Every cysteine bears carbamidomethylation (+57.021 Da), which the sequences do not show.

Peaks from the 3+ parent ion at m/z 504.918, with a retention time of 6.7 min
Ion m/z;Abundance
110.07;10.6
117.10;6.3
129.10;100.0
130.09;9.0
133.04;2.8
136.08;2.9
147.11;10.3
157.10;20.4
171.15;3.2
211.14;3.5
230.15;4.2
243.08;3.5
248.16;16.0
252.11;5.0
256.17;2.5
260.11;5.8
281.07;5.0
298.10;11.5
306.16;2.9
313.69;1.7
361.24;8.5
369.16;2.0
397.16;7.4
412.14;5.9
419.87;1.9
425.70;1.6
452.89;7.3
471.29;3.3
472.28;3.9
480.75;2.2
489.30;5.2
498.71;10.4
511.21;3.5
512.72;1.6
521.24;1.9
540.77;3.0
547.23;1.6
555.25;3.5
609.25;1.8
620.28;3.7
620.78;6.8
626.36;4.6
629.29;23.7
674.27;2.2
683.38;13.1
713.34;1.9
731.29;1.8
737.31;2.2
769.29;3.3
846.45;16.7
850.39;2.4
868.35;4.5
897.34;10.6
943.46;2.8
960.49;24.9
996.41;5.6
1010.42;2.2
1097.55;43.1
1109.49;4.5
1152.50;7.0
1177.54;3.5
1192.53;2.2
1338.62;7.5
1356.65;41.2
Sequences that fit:
#1 GVVCHNYGHQLTK, probability 0.99
Modified residues: only the fixed ones
Formula: C65H101N21O19S
Share of listed intensity explained: 79%
Bond coverage: 11 of 12
Source protein: ZZ-type domain-containing protein (SMACR_07844, A0A8S8ZQ93)
Protein positions: 386-398
Identified fragments:
| m/z | ion |
|---|---|
| 129.10 | a2 |
| 130.09 | y1-17 |
| 133.04 | C(cam) immonium |
| 136.08 | Y immonium |
| 147.11 | y1 |
| 157.10 | b2 |
| 230.15 | y2-18 |
| 248.16 | y2 |
| 252.11 | internal HN |
| 256.17 | b3 |
| 260.11 | internal VC |
| 298.10 | internal CH |
| 313.69 | y5(2+) |
| 361.24 | y3 |
| 397.16 | internal VCH |
| 412.14 | internal CHN |
| 452.89 | y11(3+) |
| 471.29 | y4-18 |
| 472.28 | y4-17 |
| 480.75 | y8(2+) |
| 489.30 | y4 |
| 511.21 | internal VCHN |
| 512.72 | b9(2+) |
| 540.77 | y9-17(2+) |
| 620.28 | y10-18(2+) |
| 620.78 | y10-17(2+) |
| 626.36 | y5 |
| 629.29 | y10(2+) |
| 683.38 | y6 |
| 846.45 | y7 |
| 943.46 | y8-17 |
| 960.49 | y8 |
| 1097.55 | y9 |
| 1152.50 | b10 |
| 1356.65 | y11 |

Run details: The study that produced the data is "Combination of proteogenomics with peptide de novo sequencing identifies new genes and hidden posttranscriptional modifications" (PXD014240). The sample was sourced from Sordaria macrospora. Conditions of this sample: strain: R19027 (wild type); genotype: wild type; genome: PRJNA391581; material: mycelium; time: 7 days; medium: BMM liquid medium; method: trypsin digestion, pH 8. Proteins were cut into peptides with trypsin.